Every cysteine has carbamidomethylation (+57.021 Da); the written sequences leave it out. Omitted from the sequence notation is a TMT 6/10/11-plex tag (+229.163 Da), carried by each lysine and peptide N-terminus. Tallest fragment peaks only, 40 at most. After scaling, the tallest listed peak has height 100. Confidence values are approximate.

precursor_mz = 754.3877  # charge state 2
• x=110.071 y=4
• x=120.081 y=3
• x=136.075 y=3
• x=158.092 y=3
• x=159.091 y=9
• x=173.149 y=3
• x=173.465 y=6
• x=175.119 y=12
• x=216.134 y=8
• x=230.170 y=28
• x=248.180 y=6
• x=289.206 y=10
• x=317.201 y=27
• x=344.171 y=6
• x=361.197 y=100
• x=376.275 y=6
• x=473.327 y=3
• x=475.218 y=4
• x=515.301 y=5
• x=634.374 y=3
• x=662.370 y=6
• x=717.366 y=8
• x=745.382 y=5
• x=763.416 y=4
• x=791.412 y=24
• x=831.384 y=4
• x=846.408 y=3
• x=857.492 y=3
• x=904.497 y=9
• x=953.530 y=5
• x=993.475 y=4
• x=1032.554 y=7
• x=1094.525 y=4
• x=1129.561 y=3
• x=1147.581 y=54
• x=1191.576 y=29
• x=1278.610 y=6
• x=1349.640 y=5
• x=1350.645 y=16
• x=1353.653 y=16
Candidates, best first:
#1 SPTFEIQDWR [99%]
PTMs: only the fixed ones; Monoisotopic mass: 1506.7670 Da; Error: -4.1 ppm; Matched intensity: 80%; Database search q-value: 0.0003; Source protein: Raptor N-terminal CASPase-like domain-containing protein (CTHT_0014610, G0S1S2); Taxon: Chaetomium thermophilum; Precursor neutral mass: 1506.761 Da
Annotated peaks:
• x=110.071 y=4 "none"
• x=120.081 y=3 "immonium F"
• x=136.075 y=3 "none"
• x=158.092 y=3 "y1-NH3"
• x=159.091 y=9 "immonium W"
• x=173.149 y=3 "none"
• x=173.465 y=6 "none"
• x=175.119 y=12 "y1"
• x=216.134 y=8 "none"
• x=230.170 y=28 "tag ion"
• x=248.180 y=6 "none"
• x=289.206 y=10 "a1"
• x=317.201 y=27 "b1"
• x=344.171 y=6 "y2-NH3"
• x=361.197 y=100 "y2"
• x=376.275 y=6 "none"
• x=473.327 y=3 "none"
• x=475.218 y=4 "internal PTFE"
• x=515.301 y=5 "b3"
• x=634.374 y=3 "a4"
• x=662.370 y=6 "b4"
• x=717.366 y=8 "y5"
• x=745.382 y=5 "precursor-H2O²⁺"
• x=763.416 y=4 "a5"
• x=791.412 y=24 "b5"
• x=831.384 y=4 "none"
• x=846.408 y=3 "y6"
• x=857.492 y=3 "none"
• x=904.497 y=9 "b6"
• x=953.530 y=5 "none"
• x=993.475 y=4 "y7"
• x=1032.554 y=7 "b7"
• x=1094.525 y=4 "y8"
• x=1129.561 y=3 "b8-H2O"
• x=1147.581 y=54 "b8"
• x=1191.576 y=29 "y9"
• x=1278.610 y=6 "none"
• x=1349.640 y=5 "none"
• x=1350.645 y=16 "none"
• x=1353.653 y=16 "none"

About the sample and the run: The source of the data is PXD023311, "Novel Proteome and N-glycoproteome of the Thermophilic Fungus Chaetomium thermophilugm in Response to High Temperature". The sample originates from Thermochaetoides thermophila. The sample: strain: CGMCC 3.17990; material: mycelium; medium: CCM medium; time: 3 days growth; temperature: 30, 50 and 55 °C mixed in one TMT set; fraction: 1. The protease used was trypsin. Run on Q Exactive Plus, fragmented with HCD.